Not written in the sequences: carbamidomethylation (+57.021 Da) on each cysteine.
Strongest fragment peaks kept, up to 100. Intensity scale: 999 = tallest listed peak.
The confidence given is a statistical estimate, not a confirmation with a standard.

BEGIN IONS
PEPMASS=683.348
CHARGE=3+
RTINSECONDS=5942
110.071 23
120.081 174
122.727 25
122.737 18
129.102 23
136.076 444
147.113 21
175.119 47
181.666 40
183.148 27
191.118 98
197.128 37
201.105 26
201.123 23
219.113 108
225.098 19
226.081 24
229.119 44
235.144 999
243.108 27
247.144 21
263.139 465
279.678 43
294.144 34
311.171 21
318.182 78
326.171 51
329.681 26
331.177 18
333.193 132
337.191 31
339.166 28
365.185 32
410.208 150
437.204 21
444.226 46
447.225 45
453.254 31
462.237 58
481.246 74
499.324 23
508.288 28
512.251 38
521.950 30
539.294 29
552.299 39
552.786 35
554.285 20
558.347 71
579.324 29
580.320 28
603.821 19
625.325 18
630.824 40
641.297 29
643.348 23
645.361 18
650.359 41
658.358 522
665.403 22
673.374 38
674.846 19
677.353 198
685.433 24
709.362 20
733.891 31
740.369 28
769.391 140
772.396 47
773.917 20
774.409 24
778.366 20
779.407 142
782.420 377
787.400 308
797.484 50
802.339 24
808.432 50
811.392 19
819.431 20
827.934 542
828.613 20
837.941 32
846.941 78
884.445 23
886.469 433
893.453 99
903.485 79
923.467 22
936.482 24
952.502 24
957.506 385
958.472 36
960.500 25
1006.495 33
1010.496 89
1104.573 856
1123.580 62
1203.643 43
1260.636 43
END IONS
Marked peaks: 110.07 [imm. H], 120.08 [imm. F], 136.08 [imm. Y], 175.12 [y1], 235.14 [a2], 263.14 [b2], 462.24 [y9++], 508.29 [y4], 554.29 [b10-H2O++], 579.32 [y5], 630.82 [y12++], 650.36 [y6], 677.35 [prec-H2O+++], 779.41 [y15++], 808.43 [y8], 819.43 [y16-NH3++], 827.93 [y16++], 884.45 [y17-H2O++], 893.45 [y17++], 923.47 [y9], 1010.50 [y10], 1123.58 [y11], 1260.64 [y12]
Peptide: YVMPPSLHLSDSAAASVFR
Match confidence: 99%
Mods: none; Explained intensity: 39%; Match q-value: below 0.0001; Protein: Transcriptional regulator Rv0485 (Rv0485, P9WKV1); Protein's organism: Mycobacterium tuberculosis; Observed mass: 2047.022 Da; Order not shown by the fragments: Y1-V2, P5-L7, S12-A13, S16-F18

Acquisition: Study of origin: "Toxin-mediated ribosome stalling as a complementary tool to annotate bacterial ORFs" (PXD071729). Sample species: Mycobacterium tuberculosis H37Rv. Protein cleavage by trypsin. The data come from Orbitrap Eclipse.